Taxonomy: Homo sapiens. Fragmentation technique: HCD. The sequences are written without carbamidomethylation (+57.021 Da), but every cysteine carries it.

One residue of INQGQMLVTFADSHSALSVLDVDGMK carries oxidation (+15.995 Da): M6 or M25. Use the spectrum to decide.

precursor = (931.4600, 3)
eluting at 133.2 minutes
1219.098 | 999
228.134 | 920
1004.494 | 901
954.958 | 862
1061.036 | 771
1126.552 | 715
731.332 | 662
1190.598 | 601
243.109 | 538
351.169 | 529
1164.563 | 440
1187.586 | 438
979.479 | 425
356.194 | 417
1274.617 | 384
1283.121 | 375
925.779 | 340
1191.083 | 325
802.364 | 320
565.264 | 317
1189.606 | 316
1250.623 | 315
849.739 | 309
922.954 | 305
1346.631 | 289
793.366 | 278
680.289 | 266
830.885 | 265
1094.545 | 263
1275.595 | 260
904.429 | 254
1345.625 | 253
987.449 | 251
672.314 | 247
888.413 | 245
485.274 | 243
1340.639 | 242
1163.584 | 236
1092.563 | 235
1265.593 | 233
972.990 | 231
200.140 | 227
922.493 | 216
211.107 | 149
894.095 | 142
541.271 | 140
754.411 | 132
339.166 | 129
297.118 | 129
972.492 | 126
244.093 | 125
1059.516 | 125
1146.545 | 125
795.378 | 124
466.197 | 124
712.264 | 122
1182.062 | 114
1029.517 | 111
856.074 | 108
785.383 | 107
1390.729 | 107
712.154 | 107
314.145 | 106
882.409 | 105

Localization to M25 is in line with y18++ at 954.958, y19++ at 1004.494 and y20++ at 1061.036; localization to M6 is not. The peptide is INQGQMLVTFADSHSALSVLDVDGM[Oxidation]K; the site is M25.

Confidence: 99%
Identified fragments:
200.14: a2
211.11: b2-NH3
228.13: b2
243.11: internal NQ
314.15: internal QGQ
339.17: b3-NH3
351.17: y3
356.19: b3
466.20: y4
541.27: b5
565.26: y5
672.31: b6
680.29: y6
785.38: b7
793.37: y7
795.38: y15++
830.89: y16++
904.43: y17++
922.95: y18-CH4SO++
925.78: precursor-NH3+++
954.96: y18++
972.49: y19-CH4SO++
972.99: y19-CH4SO++ iso1
979.48: y9
1004.49: y19++
1061.04: y20++
1092.56: y10
1094.55: y21-CH4SO++
1126.55: y21++
1163.58: y11
1182.06: y22-NH3++
1190.60: y22++
1219.10: y23++
1250.62: y12
1274.62: y24-NH3++
1283.12: y24++